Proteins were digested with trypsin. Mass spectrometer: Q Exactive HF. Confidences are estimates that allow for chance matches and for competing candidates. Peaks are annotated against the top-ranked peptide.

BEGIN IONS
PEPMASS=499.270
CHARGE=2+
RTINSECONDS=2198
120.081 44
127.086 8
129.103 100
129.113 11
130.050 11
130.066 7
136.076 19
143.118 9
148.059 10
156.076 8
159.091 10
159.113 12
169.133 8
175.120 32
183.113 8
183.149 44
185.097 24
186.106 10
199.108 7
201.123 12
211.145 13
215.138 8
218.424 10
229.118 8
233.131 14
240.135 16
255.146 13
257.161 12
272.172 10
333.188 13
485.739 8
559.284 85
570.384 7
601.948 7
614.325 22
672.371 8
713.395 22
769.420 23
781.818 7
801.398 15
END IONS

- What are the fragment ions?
  175.120 → y1+ +R
333.188 → y3+ +SA
559.284 → y5+ +PE
672.371 → y6+ +L
769.420 → y7+ +P
229.118 → b2+ +ID
201.123 → a2+
129.113 → immonium R

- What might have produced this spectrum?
  * IDPLPESAR [99%]

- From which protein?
  FAD/NAD(P)-binding domain-containing protein (Aud_006148, A0A8E0QVY2, Aspergillus udagawae), residues 485 to 493; number of other genes with the same peptide: 4.